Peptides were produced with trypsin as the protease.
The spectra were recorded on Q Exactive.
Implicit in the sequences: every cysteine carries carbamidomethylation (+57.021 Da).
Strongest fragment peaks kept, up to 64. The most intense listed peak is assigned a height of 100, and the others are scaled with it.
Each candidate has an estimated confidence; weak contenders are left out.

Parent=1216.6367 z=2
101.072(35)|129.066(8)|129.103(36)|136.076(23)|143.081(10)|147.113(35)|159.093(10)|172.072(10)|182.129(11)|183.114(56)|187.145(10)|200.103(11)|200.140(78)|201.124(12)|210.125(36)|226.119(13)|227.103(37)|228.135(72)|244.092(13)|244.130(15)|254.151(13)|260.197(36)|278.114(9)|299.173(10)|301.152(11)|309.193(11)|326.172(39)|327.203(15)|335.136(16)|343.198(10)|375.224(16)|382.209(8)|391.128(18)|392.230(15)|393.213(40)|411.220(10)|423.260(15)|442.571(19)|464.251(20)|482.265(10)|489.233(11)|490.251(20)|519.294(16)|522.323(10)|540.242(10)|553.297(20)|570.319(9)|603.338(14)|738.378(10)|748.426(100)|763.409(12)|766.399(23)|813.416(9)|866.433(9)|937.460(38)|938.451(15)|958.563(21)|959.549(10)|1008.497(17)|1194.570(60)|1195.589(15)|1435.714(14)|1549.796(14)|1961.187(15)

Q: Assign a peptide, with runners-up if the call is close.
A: QVVTAAADGALAGIWAGNYIDDIK, firm, 99%

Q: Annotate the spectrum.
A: 101.072 [a1] | 129.066 [int GA] | 129.103 [y1-H2O] | 136.076 [immonium Y] | 143.081 [int AA] | 147.113 [y1] | 159.093 [immonium W] | 172.072 [int GN] | 183.114 [int VT-H2O] | 200.140 [a2] | 201.124 [int VT] | 210.125 [b2-H2O] | 226.119 [int TAA-H2O] | 228.135 [b2] | 244.092 [int ADG] | 244.130 [int TAA] | 260.197 [y2] | 278.114 [int NY] | 309.193 [b3-H2O] | 327.203 [b3] | 335.136 [int GNY] | 343.198 [int VTAA] | 375.224 [y3] | 411.220 [b4-NH3] | 482.265 [b5-NH3] | 490.251 [y4] | 553.297 [b6-NH3] | 570.319 [b6] | 603.338 [y5] | 738.378 [b8-H2O] | 766.399 [y6] | 813.416 [b9] | 866.433 [b10-H2O] | 937.460 [y8] | 1008.497 [y9] | 1194.570 [y10] | 1435.714 [y13]

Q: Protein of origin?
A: Thioredoxin reductase (HMPREF9195_02121, A0AA87TE86, Treponema medium), residues 287 to 310.

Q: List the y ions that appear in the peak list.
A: y1, y2, y3, y4, y5, y6, y8, y9, y10 and y13.

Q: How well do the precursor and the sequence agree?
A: The deviation from the calculated m/z of 1216.6264 is +8.4 ppm.

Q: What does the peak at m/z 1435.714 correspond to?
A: The m/z 1435.714 peak is y13, meaning the last 13 residues (AGIWAGNYIDDIK), charge 1+.